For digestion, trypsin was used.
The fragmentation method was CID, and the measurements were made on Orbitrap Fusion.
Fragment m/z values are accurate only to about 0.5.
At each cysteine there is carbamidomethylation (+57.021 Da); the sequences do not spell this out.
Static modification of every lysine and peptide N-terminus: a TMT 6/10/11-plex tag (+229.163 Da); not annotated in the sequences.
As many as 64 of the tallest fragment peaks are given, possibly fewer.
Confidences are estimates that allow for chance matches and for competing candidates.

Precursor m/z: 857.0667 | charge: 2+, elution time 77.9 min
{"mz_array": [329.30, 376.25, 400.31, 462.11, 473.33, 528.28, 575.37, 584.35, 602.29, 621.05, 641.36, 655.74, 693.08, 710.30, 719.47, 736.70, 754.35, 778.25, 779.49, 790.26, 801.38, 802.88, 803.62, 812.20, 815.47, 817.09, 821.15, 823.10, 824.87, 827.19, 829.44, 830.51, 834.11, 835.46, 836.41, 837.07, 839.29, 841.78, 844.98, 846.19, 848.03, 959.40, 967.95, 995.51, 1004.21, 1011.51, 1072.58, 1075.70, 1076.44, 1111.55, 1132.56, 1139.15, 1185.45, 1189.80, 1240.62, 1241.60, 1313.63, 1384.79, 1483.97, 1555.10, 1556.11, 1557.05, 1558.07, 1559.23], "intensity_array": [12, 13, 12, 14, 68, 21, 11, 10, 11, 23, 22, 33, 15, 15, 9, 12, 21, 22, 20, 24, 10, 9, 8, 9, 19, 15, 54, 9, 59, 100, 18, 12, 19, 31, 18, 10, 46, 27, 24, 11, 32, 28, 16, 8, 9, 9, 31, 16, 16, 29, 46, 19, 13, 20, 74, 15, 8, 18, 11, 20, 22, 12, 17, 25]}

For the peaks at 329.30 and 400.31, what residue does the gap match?
The spacing comes out at 71.01. That corresponds to alanine (A), residue mass 71.04.

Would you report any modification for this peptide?
No, none.

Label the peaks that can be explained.
m/z 329.30: b1
m/z 376.25: y1
m/z 400.31: b2
m/z 473.33: y2
m/z 528.28: b3
m/z 602.29: y3
m/z 641.36: b4
m/z 693.08: y8(2+)
m/z 754.35: b5
m/z 848.03: precursor-H2O(2+)
m/z 959.40: y4
m/z 1072.58: y5
m/z 1111.55: b6
m/z 1185.45: y6
m/z 1240.62: b7
m/z 1241.60: b7 13C
m/z 1313.63: y7
m/z 1384.79: y8

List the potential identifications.
- VAQILKEPK, probability 99%

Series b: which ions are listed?
b1, b2, b3, b4, b5, b6 and b7.

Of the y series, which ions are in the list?
y1, y2, y3, y4, y5, y6, y7 and y8.

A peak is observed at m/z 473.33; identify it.
Peak m/z 473.33 -> y2: the last 2 residues (PK), charge 1+.